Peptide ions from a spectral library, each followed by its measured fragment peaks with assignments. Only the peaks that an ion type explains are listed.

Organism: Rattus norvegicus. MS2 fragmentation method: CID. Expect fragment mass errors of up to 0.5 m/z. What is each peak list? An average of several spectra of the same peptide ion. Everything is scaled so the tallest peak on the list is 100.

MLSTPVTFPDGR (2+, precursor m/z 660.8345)
217.1 6 a2
232.1 10 y2
245.2 10 b2
415.2 18 b4-H2O
433.1 6 b4
444.4 38 y8(2+) or y4
495.3 6 y9(2+)
529.7 6 y10-H2O(2+)
591.3 18 y5
611.4 6 b6-H2O
629.3 5 b6
651.8 27 p-H2O(2+)
692.3 18 y6
693.4 6 y6 13C
859.3 10 b8-H2O
877.4 7 b8
888.4 100 y8
889.4 38 y8 13C
989.5 8 y9
1076.5 32 y10
1077.5 16 y10 13C
Confidence in the match: 0.99

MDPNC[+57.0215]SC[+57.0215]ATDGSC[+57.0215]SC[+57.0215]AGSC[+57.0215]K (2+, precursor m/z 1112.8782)
451.2 3 y4
682.2 3 y6
769.2 5 y7
865.3 5 b7
929.3 6 y8
930.3 3 y8 13C
936.3 7 b8
990.0 100 y18(2+)
1016.4 3 y9
1037.2 6 b9
1047.3 3 y19(2+)
1073.3 31 y10
1074.4 15 y10 13C
1152.3 8 b10
1153.2 5 b10 13C
1188.4 10 y11
1189.4 6 y11 13C
1289.4 11 y12
1290.4 6 y12 13C
1360.3 8 y13
1361.4 6 y13 13C
1520.4 5 y14
1607.4 7 y15
1608.5 4 y15 13C
Confidence in the match: 0.99

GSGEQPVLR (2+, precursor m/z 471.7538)
175.2 6 y1
288.2 3 y2
313.2 2 b4-H2O
331.2 5 b4
399.8 6 y7(2+)
442.3 10 b5-NH3
459.2 14 b5
462.5 100 p-H2O(2+)
484.4 27 y4
485.4 3 y4 13C
612.4 16 y5
613.5 3 y5 13C
655.4 3 b7
768.5 5 b8
Confidence in the match: 0.99